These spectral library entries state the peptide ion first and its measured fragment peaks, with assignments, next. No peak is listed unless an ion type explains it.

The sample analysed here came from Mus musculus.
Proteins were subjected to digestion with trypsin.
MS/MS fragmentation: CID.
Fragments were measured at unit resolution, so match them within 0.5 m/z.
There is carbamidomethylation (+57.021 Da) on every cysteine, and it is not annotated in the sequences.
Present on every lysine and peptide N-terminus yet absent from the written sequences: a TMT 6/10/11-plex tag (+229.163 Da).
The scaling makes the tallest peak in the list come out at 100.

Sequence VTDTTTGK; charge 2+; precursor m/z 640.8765
<peaks>
[301.1, 9%] a1
[329.2, 21%] b1
[376.2, 5%] y1
[430.2, 7%] b2
[433.1, 12%] y2
[434.0, 1%] y2 iso1
[534.2, 14%] y3
[545.1, 100%] b3
[546.2, 9%] b3 iso1
[631.7, 51%] p-H2O^2
[635.0, 14%] y4
[635.9, 2%] y4 iso1
[646.2, 5%] b4
[736.2, 93%] y5
[737.3, 11%] y5 iso1
[747.2, 8%] b5
[848.2, 7%] b6
[851.2, 13%] y6
[852.2, 2%] y6 iso1
[905.1, 4%] b7
[952.2, 48%] y7
[953.4, 6%] y7 iso1
</peaks>
Posterior probability: 99%